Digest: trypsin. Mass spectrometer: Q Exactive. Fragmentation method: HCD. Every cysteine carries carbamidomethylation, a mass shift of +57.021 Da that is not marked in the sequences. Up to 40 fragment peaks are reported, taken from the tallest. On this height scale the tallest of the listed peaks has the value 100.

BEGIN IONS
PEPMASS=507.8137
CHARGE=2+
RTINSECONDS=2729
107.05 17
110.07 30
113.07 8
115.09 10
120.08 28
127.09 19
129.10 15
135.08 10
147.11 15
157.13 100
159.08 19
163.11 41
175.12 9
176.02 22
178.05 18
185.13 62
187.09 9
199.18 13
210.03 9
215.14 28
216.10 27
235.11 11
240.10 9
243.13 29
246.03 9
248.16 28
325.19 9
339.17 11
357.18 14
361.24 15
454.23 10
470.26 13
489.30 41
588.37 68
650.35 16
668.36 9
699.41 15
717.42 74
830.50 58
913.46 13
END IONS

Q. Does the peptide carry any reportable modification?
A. No, nothing to report.

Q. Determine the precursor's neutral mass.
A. Using (m/z − 1.00728) × 2, the mass is 1013.613 Da.

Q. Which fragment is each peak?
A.
157.13,a2
717.42,y7
588.37,y6
185.13,b2
830.50,y8
489.30,y5
243.13,internal IE
248.16,y2
215.14,internal IT
699.41,y7-H2O
147.11,y1
361.24,y3
129.10,y1-H2O
357.18,internal EVGA

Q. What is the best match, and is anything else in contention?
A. ALIEVGAITK
Reliability: 0.99

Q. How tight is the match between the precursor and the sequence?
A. The calculated m/z equals 507.8133; accordingly, the error equals +0.7 ppm.